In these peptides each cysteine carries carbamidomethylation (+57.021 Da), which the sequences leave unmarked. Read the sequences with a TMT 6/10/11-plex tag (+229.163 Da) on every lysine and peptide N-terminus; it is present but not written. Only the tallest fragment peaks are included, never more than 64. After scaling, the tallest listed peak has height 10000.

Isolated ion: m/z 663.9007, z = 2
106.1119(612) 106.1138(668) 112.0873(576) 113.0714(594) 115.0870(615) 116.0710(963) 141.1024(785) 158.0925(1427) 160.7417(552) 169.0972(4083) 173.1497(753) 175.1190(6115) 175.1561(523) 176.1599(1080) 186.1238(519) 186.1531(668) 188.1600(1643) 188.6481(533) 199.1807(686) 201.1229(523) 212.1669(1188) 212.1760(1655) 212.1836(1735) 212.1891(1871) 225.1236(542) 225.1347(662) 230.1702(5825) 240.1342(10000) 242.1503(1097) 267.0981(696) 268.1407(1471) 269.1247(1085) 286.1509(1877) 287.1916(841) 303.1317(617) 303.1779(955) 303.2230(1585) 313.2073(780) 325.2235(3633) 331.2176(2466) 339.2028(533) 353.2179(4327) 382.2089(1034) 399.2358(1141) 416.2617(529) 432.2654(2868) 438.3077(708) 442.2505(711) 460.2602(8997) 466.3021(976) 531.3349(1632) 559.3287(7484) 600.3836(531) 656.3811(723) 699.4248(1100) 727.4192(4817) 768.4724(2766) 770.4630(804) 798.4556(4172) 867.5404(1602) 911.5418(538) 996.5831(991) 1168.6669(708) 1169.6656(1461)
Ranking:
- TEVPAAILQR, probability 99%
Modified residues: only the fixed ones; Chemical formula: C56[13C]4H104N15[15N]O17; Matched intensity: 73%; Bond coverage: 9 of 9; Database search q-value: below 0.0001; Source protein: Telomere-associated protein RIF1 (Rif1, Q9XZ34); Residues: 421-430
Fragment assignments:
106.1119(612)(unknown) 106.1138(668)(unknown) 112.0873(576)(imm R-NH3) 113.0714(594)(unknown) 115.0870(615)(unknown) 116.0710(963)(unknown) 141.1024(785)(internal PA-CO) 158.0925(1427)(y1-NH3) 160.7417(552)(unknown) 169.0972(4083)(internal PA) 173.1497(753)(unknown) 175.1190(6115)(y1) 175.1561(523)(unknown) 176.1599(1080)(unknown) 186.1238(519)(unknown) 186.1531(668)(unknown) 188.1600(1643)(unknown) 188.6481(533)(unknown) 199.1807(686)(unknown) 201.1229(523)(unknown) 212.1669(1188)(unknown) 212.1760(1655)(unknown) 212.1836(1735)(unknown) 212.1891(1871)(unknown) 225.1236(542)(unknown) 225.1347(662)(unknown) 230.1702(5825)(tag ion) 240.1342(10000)(internal PAA) 242.1503(1097)(internal LQ) 267.0981(696)(unknown) 268.1407(1471)(unknown) 269.1247(1085)(unknown) 286.1509(1877)(y2-NH3) 287.1916(841)(unknown) 303.1317(617)(unknown) 303.1779(955)(y2) 303.2230(1585)(a1) 313.2073(780)(unknown) 325.2235(3633)(unknown) 331.2176(2466)(b1) 339.2028(533)(internal VPAA) 353.2179(4327)(internal PAAI) 382.2089(1034)(unknown) 399.2358(1141)(y3-NH3) 416.2617(529)(y3) 432.2654(2868)(a2) 438.3077(708)(unknown) 442.2505(711)(b2-H2O) 460.2602(8997)(b2) 466.3021(976)(internal PAAIL) 531.3349(1632)(a3) 559.3287(7484)(b3) 600.3836(531)(y5) 656.3811(723)(b4) 699.4248(1100)(a5) 727.4192(4817)(b5) 768.4724(2766)(y7) 770.4630(804)(a6) 798.4556(4172)(b6) 867.5404(1602)(y8) 911.5418(538)(b7) 996.5831(991)(y9) 1168.6669(708)(unknown) 1169.6656(1461)(unknown)

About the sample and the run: Sample organism: Drosophila melanogaster. The sample: material: whole embryos; time: 3-5 h after egg laying (post-MZT); extract: iPOND streptavidin pull-down of EdU-labelled nascent chromatin; multiplexed conditions: EdU pulse and thymidine chase replicates. Digested with trypsin. Fragmentation: HCD.